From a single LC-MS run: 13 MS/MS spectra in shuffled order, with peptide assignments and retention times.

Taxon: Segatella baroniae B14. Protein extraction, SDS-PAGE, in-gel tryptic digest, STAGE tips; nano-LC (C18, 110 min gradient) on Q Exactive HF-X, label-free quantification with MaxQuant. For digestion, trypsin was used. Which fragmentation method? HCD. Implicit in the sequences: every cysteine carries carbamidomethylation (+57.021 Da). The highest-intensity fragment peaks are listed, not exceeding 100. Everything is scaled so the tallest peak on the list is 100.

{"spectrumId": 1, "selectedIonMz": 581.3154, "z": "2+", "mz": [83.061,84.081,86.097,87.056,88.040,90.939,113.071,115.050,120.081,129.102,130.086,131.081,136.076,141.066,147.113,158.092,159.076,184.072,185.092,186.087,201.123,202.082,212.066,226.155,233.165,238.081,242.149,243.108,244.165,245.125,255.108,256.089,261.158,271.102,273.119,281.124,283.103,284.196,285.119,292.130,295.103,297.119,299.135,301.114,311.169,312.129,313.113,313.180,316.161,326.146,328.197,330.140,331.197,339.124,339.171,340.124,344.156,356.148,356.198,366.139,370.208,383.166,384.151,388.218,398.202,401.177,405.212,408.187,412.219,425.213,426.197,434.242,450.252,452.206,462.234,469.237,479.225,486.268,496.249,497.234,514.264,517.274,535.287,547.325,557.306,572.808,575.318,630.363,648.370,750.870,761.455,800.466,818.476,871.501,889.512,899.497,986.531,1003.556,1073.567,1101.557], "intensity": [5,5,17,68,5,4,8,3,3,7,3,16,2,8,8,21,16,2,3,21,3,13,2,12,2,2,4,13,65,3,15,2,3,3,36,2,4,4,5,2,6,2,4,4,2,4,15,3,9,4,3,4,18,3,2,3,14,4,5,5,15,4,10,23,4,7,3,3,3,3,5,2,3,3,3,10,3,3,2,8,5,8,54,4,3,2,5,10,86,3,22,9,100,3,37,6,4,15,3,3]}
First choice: ASNAGIIFGSPK
Estimated confidence: very high
Alternative assignments: none
Labelled peaks:
imm. K-17	84.081
imm. L/I	86.097
imm. N	87.056
imm. F	120.081
y1-18	129.102
y1-17	130.086
a2	131.081
b2-18	141.066
y1	147.113
int. NA-28	158.092
b2	159.076
int. SN-18	184.072
int. SP	185.092
int. NA	186.087
int. SN	202.082
y2-18	226.155
int. IF-28	233.165
int. AGI	242.149
int. NAG	243.108
y2	244.165
a3	245.125
b3-18	255.108
b3-17	256.089
int. IF	261.158
b3	273.119
int. GII	284.196
int. FGS	292.130
a4	316.161
b4-18	326.146
int. SNAG	330.140
y3	331.197
b4	344.156
y4-18	370.208
b5-18	383.166
b5-17	384.151
y4	388.218
b5	401.177
int. IFGS	405.212
a6	486.268
b6-18	496.249
b6-17	497.234
b6	514.264
y5-18	517.274
y5	535.287
precursor-17^2	572.808
y6-18	630.363
y6	648.370
y7	761.455
y8-18	800.466
y8	818.476
y9-18	871.501
y9	889.512
y10-17	986.531
y10	1003.556
y11-17	1073.567
RT (min): 53.9

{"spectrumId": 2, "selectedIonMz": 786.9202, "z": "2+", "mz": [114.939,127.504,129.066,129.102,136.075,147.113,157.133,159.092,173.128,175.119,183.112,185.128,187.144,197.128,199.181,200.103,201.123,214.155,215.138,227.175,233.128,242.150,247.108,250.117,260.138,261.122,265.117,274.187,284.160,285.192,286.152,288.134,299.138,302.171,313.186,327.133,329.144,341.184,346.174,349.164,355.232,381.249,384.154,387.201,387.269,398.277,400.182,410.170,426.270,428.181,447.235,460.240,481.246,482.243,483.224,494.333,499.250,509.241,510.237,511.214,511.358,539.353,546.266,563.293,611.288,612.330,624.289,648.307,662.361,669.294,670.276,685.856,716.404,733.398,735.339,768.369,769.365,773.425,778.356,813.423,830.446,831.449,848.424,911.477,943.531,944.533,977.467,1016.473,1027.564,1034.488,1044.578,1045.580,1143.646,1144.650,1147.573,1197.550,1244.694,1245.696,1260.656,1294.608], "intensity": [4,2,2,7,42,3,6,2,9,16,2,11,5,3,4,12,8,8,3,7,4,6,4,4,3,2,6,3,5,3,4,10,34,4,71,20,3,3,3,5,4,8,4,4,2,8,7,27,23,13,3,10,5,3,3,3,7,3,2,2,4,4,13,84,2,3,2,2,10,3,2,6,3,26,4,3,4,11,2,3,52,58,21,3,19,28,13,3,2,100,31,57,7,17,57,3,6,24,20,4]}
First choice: IAQILGEDAVPYQR
Estimated confidence: very high
Alternative assignments: none
Labelled peaks:
imm. Y	136.075
a2	157.133
y1	175.119
b2	185.128
int. VP	197.128
int. IL-28	199.181
int. AQ	200.103
int. QI-28	214.155
int. IL	227.175
int. PY-28	233.128
int. QI	242.150
int. PY	261.122
a3	285.192
y2-17	286.152
b3	313.186
int. QIL	355.232
a4	398.277
b4	426.270
a5	511.358
b5	539.353
y4-17	546.266
y4	563.293
y5	662.361
y12-18^2	685.856
y6	733.398
y7	848.424
b9	911.477
y8	977.467
y9-18	1016.473
y9	1034.488
y10	1147.573
y11	1260.656
Probably mixed in: YYTVTLGGNNTIVR (2+, m/z 785.91): y2 274.187, b2 327.133, y3 387.269, b3 428.181, y6 716.404, y7 773.425, y8 830.446, y9 943.531, y10 1044.578, y11 1143.646, y12 1244.694
RT (min): 60.3

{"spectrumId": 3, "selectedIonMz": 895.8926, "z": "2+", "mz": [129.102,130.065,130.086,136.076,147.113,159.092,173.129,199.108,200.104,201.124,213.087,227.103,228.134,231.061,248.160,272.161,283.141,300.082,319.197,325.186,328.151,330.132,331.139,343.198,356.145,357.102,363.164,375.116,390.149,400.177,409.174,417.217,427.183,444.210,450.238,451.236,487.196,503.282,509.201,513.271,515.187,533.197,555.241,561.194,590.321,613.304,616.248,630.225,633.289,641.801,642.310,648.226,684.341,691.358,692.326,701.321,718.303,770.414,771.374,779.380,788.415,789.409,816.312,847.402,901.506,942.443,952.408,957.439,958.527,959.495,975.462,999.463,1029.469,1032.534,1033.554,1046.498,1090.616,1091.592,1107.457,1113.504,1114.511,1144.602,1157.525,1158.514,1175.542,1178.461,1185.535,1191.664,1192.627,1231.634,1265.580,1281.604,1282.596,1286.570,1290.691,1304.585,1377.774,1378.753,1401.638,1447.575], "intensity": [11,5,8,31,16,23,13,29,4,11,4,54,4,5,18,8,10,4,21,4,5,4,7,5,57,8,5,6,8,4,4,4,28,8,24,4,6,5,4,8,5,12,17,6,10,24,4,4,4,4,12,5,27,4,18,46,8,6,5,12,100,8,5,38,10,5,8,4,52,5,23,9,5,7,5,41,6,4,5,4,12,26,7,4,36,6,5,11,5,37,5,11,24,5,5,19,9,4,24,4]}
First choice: [Gln->pyro-Glu]-QFMPEEAQYAYMATK
Estimated confidence: very high
Alternative assignments: none
Labelled peaks:
y1-18	129.102
y1-17	130.086
imm. Y	136.076
y1	147.113
y2	248.160
y3	319.197
int. EEA	330.132
int. PEE	356.145
int. AQY	363.164
b3	390.149
int. PEEA	427.183
y4	450.238
b4	487.196
int. PEEAQ	555.241
y5	613.304
b5	616.248
y6	684.341
y12^2	701.321
int. PEEAQY	718.303
y7	847.402
y8	975.462
y9-17	1029.469
y9	1046.498
y10-18	1157.525
y10-17	1158.514
y10	1175.542
y11-18	1286.570
y11	1304.585
y12	1401.638
Probably mixed in: DDSGWSWGLPTSNLEK (2+, m/z 896.41): b2 231.061, b4 375.116, y4 503.282, b5 561.194, b6 648.226, y6 691.358, y7 788.415, y8 901.506, y9 958.527, y10 1144.602, y11 1231.634
RT (min): 75.3

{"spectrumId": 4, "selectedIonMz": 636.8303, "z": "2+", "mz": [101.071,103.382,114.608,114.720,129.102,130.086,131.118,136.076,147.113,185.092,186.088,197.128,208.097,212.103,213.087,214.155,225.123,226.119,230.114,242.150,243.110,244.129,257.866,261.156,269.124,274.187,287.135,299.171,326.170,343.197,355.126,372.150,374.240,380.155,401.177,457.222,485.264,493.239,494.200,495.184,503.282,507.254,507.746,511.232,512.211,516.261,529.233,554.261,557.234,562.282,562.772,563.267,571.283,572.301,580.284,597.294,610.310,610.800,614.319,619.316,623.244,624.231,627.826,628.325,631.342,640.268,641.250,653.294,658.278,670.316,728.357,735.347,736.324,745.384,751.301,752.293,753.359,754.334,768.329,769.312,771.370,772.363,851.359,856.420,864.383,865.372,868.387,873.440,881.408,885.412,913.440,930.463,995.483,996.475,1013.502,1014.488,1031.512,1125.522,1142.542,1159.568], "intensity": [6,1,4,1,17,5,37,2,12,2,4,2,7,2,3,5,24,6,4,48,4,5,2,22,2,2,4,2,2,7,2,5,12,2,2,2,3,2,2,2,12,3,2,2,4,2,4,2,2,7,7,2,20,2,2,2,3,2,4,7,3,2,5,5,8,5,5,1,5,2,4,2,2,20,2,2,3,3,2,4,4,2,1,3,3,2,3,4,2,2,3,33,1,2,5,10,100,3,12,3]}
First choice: IQTGQNQELNK
Estimated confidence: very high
Alternative assignments: none
Labelled peaks:
imm. Q	101.071
y1-18	129.102
y1-17	130.086
y1	147.113
int. GQ	186.088
int. QT-18	212.103
a2	214.155
b2-17	225.123
int. QT	230.114
b2	242.150
int. QN	243.110
y2-17	244.129
y2	261.156
int. QTG-18	269.124
int. QTG	287.135
b3-17	326.170
b3	343.197
int. NQE	372.150
y3	374.240
int. TGQN	401.177
y8-17^2	457.222
y4	503.282
y9-18^2	507.254
y9-17^2	507.746
y9^2	516.261
y10-18^2	571.283
y10^2	580.284
y5-17	614.319
precursor-18^2	627.826
precursor-18^2 13C	628.325
y5	631.342
y6-17	728.357
y6	745.384
b7-17	753.359
y7-17	856.420
y7	873.440
b8-18	881.408
y8-17	913.440
y8	930.463
b9-17	995.483
y9-18	1013.502
y9-17	1014.488
y9	1031.512
y10-17	1142.542
y10	1159.568
RT (min): 29.0

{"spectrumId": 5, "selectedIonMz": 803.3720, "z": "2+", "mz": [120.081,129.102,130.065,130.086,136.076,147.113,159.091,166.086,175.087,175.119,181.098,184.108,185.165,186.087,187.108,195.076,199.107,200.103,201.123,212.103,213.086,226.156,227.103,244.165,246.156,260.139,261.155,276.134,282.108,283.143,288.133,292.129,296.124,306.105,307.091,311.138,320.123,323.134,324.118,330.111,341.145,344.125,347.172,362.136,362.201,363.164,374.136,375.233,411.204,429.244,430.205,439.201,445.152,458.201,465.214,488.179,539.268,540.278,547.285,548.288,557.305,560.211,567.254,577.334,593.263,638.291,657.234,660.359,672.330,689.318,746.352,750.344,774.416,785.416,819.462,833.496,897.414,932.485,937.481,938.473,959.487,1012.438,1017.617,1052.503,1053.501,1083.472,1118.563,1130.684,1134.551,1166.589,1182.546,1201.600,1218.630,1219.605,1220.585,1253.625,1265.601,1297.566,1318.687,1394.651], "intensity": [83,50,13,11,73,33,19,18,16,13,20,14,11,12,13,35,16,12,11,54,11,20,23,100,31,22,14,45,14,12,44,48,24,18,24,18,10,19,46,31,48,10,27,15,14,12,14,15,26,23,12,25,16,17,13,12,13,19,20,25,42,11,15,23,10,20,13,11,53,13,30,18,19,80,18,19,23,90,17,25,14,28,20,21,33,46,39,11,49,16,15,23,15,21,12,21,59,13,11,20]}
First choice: NPEM[Oxidation]WFLDQGQPK
Estimated confidence: very high
Alternative assignments: none
Labelled peaks:
imm. F	120.081
y1-18	129.102
y1-17	130.086
y1	147.113
imm. W	159.091
a2	184.108
b2-17	195.076
b2	212.103
y2-18	226.156
y2	244.165
b3-18	323.134
b3-17	324.118
b3	341.145
int. PEM[Oxidation]	374.136
y4	429.244
b4	488.179
y5-17	540.278
y5	557.305
b5-17	657.234
y6	672.330
y11-17^2	689.318
y12^2	746.352
y7	785.416
y8	932.485
y9	1118.563
y10-64	1201.600
y10	1265.601
y11	1394.651
RT (min): 66.7

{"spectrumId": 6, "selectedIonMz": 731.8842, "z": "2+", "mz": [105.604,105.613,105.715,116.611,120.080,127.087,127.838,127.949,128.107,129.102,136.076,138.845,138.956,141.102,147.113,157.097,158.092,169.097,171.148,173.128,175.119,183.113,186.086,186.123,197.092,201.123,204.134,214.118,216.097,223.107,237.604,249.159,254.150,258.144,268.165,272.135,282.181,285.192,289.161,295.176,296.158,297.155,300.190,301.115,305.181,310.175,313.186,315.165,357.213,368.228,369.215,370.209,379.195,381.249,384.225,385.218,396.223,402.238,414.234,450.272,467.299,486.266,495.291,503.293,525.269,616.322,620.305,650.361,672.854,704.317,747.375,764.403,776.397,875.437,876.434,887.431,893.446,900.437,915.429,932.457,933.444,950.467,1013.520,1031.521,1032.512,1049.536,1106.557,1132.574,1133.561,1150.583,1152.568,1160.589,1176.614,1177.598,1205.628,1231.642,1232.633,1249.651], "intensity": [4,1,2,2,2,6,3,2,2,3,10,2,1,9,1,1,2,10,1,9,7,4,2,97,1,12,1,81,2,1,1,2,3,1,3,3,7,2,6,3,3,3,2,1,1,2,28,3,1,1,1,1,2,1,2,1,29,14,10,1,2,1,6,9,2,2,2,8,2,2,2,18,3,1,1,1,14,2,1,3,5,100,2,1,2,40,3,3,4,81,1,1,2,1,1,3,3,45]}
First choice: NVVTVGENFTLNR
Estimated confidence: very high
Alternative assignments: none
Labelled peaks:
imm. F	120.080
int. VG-28	129.102
int. VG	157.097
y1-17	158.092
int. VT-28	173.128
y1	175.119
int. VT-18	183.113
a2	186.123
b2-17	197.092
int. VT	201.123
b2	214.118
int. TVG	258.144
y2-17	272.135
int. VVT-18	282.181
a3	285.192
y2	289.161
b3-18	295.176
b3-17	296.158
int. VVT	300.190
int. GEN	301.115
b3	313.186
int. VTVG	357.213
y3-17	385.218
b4-18	396.223
b4	414.234
y4-17	486.266
b5-18	495.291
y4	503.293
y9^2	525.269
y11-18^2	616.322
y5	650.361
y6-17	747.375
y6	764.403
y7-18	875.437
y7-18 13C	876.434
y7	893.446
y8-18	932.457
y8-17	933.444
y8	950.467
y9-18	1031.521
y9-17	1032.512
y9	1049.536
y10-18	1132.574
y10-17	1133.561
y10	1150.583
y11-18	1231.642
y11-17	1232.633
y11	1249.651
RT (min): 61.4

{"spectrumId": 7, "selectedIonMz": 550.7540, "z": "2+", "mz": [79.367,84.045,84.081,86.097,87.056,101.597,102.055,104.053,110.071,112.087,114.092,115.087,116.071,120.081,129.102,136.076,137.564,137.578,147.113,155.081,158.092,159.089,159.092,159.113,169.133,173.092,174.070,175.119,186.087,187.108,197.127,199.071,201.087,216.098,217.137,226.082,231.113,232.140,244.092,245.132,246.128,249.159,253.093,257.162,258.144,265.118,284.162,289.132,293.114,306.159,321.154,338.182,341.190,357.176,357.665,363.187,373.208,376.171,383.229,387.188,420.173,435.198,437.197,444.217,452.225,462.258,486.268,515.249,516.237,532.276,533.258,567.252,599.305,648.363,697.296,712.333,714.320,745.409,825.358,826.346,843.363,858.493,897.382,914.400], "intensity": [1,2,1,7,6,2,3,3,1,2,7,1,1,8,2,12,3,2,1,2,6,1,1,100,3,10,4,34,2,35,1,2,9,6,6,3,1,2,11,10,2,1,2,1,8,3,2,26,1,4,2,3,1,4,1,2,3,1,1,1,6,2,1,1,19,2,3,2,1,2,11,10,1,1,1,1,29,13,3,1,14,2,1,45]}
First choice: SVAEFDNYR
Estimated confidence: very high
Alternative assignments: none
Labelled peaks:
imm. E-18	84.045
imm. N	87.056
imm. E	102.055
imm. R-17	112.087
imm. F	120.081
imm. Y	136.076
y1-17	158.092
a2	159.113
int. AE-28	173.092
y1	175.119
b2	187.108
int. AE	201.087
b3	258.144
y2-17	321.154
y2	338.182
y5^2	357.665
b4	387.188
y3-17	435.198
y3	452.225
y4	567.252
y5-17	697.296
y5	714.320
y6-18	825.358
y6	843.363
y7	914.400
RT (min): 47.0

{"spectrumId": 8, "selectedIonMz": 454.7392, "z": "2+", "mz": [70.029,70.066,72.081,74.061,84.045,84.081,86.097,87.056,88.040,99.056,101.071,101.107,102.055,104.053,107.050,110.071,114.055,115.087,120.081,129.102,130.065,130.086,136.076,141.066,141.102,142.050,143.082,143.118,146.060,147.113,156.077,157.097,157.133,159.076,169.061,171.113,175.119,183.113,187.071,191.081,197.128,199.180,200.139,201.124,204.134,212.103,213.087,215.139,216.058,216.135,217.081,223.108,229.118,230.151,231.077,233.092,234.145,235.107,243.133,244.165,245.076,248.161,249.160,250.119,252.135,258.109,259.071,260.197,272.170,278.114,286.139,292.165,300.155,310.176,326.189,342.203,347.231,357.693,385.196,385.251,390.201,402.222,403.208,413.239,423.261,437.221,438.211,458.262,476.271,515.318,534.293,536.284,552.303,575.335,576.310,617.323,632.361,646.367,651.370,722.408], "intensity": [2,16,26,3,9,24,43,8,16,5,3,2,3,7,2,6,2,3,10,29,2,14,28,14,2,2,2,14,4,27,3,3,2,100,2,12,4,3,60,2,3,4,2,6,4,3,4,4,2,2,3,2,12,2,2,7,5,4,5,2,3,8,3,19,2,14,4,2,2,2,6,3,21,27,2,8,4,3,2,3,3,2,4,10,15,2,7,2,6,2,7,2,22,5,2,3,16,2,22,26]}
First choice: DAAVELYK
Estimated confidence: very high
Alternative assignments: none
Labelled peaks:
imm. V	72.081
imm. E-18	84.045
imm. K-17	84.081
imm. L/I	86.097
a1	88.040
imm. K	101.107
imm. E	102.055
int. AA-28	115.087
y1-18	129.102
y1-17	130.086
imm. Y	136.076
int. AA	143.082
int. AV-28	143.118
y1	147.113
a2	159.076
b2-18	169.061
int. AV	171.113
b2	187.071
int. VE-28	201.124
int. EL-28	215.139
int. VE	229.118
int. EL	243.133
b3	258.109
y2-18	292.165
int. AVE	300.155
y2	310.176
y5^2	326.189
int. VEL	342.203
int. AVEL	413.239
y3	423.261
y4-18	534.293
y4	552.303
y5	651.370
y6	722.408
RT (min): 45.0

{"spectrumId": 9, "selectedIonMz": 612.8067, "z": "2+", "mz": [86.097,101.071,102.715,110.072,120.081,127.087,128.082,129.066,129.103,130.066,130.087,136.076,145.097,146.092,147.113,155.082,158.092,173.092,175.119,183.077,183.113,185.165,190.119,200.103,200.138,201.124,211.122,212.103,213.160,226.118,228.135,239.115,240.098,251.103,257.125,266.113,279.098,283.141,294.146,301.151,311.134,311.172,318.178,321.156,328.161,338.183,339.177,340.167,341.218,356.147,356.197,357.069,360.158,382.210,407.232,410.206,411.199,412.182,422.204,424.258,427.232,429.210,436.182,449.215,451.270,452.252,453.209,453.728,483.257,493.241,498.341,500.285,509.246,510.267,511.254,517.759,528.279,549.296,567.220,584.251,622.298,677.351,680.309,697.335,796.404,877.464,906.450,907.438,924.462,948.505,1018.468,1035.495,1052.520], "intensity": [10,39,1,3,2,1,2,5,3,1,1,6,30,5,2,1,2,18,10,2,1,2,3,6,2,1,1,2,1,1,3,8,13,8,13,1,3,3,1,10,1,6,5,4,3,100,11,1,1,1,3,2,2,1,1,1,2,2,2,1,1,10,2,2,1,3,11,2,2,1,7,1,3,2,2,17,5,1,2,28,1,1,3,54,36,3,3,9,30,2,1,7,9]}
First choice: TAQQVIMDYR
Estimated confidence: very high
Alternative assignments: none
Labelled peaks:
imm. L/I	86.097
imm. Q	101.071
imm. Y	136.076
a2	145.097
b2-18	155.082
y1-17	158.092
b2	173.092
y1	175.119
int. VI-28	185.165
int. AQ	200.103
int. QV-28	200.138
int. VI	213.160
int. QV	228.135
int. DY-28	251.103
int. QQ	257.125
int. DY	279.098
b3-18	283.141
b3	301.151
y2-17	321.156
int. AQQ	328.161
y2	338.183
y5-18^2	340.167
int. QVI	341.218
int. IMD	360.158
b4-18	411.199
b4-17	412.182
int. AQQV	427.232
b4	429.210
y3-17	436.182
y3	453.209
y7-18^2	453.728
a5	500.285
b5-18	510.267
b5-17	511.254
y8-18^2	517.759
b5	528.279
y4-17	567.220
y4	584.251
y5-17	680.309
y5	697.335
y6	796.404
y7-18	906.450
y7-17	907.438
y7	924.462
y8-17	1035.495
y8	1052.520
RT (min): 51.9

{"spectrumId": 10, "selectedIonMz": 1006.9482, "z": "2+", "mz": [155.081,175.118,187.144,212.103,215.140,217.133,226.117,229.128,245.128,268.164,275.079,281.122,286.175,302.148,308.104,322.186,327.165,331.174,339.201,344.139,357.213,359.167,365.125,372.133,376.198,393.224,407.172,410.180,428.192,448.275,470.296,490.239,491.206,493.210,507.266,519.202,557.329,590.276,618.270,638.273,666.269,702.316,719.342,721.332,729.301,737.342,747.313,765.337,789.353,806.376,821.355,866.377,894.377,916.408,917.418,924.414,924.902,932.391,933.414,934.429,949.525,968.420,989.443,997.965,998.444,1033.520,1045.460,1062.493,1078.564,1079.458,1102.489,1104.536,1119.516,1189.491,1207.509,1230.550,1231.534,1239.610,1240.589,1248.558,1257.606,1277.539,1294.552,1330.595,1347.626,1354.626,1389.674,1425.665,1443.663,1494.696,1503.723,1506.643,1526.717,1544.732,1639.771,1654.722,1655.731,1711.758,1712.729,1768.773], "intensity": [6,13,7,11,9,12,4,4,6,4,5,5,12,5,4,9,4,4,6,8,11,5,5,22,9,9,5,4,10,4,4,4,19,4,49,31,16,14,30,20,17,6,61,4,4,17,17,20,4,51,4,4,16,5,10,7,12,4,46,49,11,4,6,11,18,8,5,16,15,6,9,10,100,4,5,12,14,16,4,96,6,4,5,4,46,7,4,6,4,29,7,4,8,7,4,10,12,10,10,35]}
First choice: FPGGCFVEGQQSPDNAFR
Estimated confidence: very high
Alternative assignments: none
Labelled peaks:
int. PG	155.081
y1	175.118
int. PGG	212.103
a2	217.133
b2	245.128
int. GGC	275.079
b3	302.148
int. CF	308.104
y2	322.186
a4	331.174
b4	359.167
int. GCF	365.125
int. PGGC	372.133
y3-17	376.198
y3	393.224
int. CFV	407.172
y4-17	490.239
a5	491.206
y4	507.266
b5	519.202
int. PGGCFV	618.270
a6	638.273
b6	666.269
y6-17	702.316
y6	719.342
a7	737.342
b7	765.337
y7-17	789.353
y7	806.376
b8	894.377
y8-17	917.418
y17-18^2	924.414
y17-17^2	924.902
y17^2	933.414
y8	934.429
precursor-17^2	998.444
y9-17	1045.460
y9	1062.493
b10	1079.458
y10-17	1102.489
y10	1119.516
b11	1207.509
y11-18	1230.550
y11-17	1231.534
y11	1248.558
b12	1294.552
y12-17	1330.595
y12	1347.626
y13	1494.696
b14	1506.643
y14	1654.722
y14 13C	1655.731
y15	1711.758
y16	1768.773
RT (min): 63.5

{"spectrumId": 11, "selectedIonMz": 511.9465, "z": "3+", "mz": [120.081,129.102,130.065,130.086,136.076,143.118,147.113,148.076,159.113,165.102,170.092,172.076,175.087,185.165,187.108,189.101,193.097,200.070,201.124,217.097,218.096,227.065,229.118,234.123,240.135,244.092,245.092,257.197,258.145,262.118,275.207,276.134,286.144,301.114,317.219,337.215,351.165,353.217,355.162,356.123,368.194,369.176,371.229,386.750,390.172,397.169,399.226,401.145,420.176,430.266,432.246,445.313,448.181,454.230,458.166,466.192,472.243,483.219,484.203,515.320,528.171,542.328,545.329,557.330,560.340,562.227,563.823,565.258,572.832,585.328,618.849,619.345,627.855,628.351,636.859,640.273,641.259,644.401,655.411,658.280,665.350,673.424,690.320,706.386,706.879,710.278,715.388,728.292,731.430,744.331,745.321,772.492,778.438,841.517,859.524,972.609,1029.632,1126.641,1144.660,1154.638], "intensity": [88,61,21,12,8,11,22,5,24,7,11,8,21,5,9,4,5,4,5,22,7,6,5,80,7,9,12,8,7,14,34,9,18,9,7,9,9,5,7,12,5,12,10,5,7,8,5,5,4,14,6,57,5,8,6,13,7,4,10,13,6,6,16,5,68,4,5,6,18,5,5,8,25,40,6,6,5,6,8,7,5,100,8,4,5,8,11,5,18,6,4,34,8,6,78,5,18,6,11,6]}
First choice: NFQDGLSVLDGIKK
Estimated confidence: very high
Alternative assignments: none
Labelled peaks:
imm. F	120.081
y1-18	129.102
y1-17	130.086
y1	147.113
int. SV-28	159.113
int. SV	187.108
int. LS	201.124
int. LD	229.118
a2	234.123
int. GLS-18	240.135
int. QD	244.092
b2-17	245.092
y2-18	257.197
int. GLS	258.145
b2	262.118
y2	275.207
int. FQ	276.134
int. QDG	301.114
y6^2	337.215
y7^2	386.750
int. LDGI	399.226
y8^2	430.266
y4	445.313
int. FQDG	448.181
y10^2	515.320
y5-18	542.328
y5	560.340
b5	562.227
y11-18^2	563.823
y11^2	572.832
y12-18^2	627.855
y12-17^2	628.351
y12^2	636.859
y6-18	655.411
b6-17	658.280
y6	673.424
b7-18	744.331
b7-17	745.321
y7	772.492
y8-18	841.517
y8	859.524
y9	972.609
y10	1029.632
y11-18	1126.641
y11	1144.660
RT (min): 66.0

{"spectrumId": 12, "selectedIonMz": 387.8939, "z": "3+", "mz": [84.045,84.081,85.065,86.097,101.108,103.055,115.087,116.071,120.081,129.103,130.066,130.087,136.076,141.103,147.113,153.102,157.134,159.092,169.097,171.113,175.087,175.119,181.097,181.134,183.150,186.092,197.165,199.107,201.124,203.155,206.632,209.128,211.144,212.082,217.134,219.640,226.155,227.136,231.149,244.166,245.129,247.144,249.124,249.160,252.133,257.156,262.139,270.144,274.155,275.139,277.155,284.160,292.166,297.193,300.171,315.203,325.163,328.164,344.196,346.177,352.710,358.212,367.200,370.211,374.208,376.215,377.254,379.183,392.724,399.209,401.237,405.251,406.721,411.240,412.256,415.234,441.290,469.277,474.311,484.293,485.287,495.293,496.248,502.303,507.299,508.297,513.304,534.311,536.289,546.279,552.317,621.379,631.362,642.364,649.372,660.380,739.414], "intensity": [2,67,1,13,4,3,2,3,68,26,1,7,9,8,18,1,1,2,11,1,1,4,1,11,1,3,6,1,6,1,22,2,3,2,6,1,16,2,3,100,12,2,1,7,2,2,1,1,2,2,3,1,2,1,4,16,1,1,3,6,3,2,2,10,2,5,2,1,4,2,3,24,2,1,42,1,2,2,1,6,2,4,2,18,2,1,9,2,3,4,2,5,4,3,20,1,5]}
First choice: KYLPFTPAPK
Estimated confidence: very high
Alternative assignments: none
Labelled peaks:
imm. K-17	84.081
imm. L/I	86.097
a1	101.108
imm. F	120.081
y1-18	129.103
y1-17	130.087
imm. Y	136.076
int. PA-28	141.103
y1	147.113
int. PA	169.097
int. TP-28	171.113
int. TP-18	181.097
int. LP-28	183.150
int. TP	199.107
y4^2	206.632
int. LP	211.144
int. PF-28	217.134
y2-18	226.155
y2-17	227.136
y2	244.166
int. PF	245.129
int. FT	249.124
int. YL-28	249.160
int. TPA-18	252.133
y5^2	257.156
int. TPA	270.144
b2-18	274.155
b2-17	275.139
int. YL	277.155
b2	292.166
y3-18	297.193
y3	315.203
int. PFT-18	328.164
int. PFT	346.177
int. LPF	358.212
b6-17^2	367.200
y7-18^2	370.211
int. YLP	374.208
a3	377.254
b3	405.251
y4	412.256
b7-18^2	415.234
a4	474.311
b4-18	484.293
y5-18	495.293
b4	502.303
y5	513.304
a5	621.379
b5-18	631.362
y6-18	642.364
b5	649.372
y7-18	739.414
RT (min): 50.4

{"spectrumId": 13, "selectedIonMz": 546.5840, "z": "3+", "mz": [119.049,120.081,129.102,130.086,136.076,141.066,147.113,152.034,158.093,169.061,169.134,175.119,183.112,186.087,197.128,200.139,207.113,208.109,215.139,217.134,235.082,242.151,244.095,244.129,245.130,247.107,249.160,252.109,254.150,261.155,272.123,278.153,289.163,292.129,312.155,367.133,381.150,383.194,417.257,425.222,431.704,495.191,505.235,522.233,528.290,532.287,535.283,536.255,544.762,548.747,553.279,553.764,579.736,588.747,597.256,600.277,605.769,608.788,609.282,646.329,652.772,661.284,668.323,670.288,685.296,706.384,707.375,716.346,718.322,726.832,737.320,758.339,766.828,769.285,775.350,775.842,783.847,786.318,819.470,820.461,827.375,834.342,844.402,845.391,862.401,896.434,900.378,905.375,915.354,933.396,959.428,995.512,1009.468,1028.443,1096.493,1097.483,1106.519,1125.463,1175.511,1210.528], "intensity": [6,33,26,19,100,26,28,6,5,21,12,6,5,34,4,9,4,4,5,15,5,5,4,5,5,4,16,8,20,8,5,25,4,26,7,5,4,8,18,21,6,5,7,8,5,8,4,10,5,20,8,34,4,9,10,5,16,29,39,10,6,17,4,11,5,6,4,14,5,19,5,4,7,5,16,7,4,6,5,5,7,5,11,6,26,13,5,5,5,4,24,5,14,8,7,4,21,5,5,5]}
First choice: ANLENHDQYQFMK
Estimated confidence: very high
Alternative assignments: none
Labelled peaks:
imm. F	120.081
y1-18	129.102
y1-17	130.086
imm. Y	136.076
y1	147.113
a2	158.093
b2-17	169.061
b2	186.087
int. EN	244.095
int. NH	252.109
y2	278.153
int. NHD	367.133
int. ENH	381.150
y3	425.222
int. NHDQ	495.191
y4-17	536.255
y8^2	548.747
y4	553.279
y9-17^2	597.256
y9^2	605.769
y10-18^2	661.284
y10^2	670.288
y5	716.346
y11-17^2	718.322
y11^2	726.832
b12-18^2	737.320
y12^2	783.847
y6-17	827.375
y6	844.402
b8-17	905.375
y7	959.428
y8	1096.493
y9	1210.528
Probably mixed in: GAYIQPFSENDKNR (3+, m/z 546.93): y1 175.119, y2 289.163, b3 292.129, y3 417.257, y4 532.287, y5 646.329, y7 862.401, y8 1009.468, y9 1106.519
RT (min): 48.4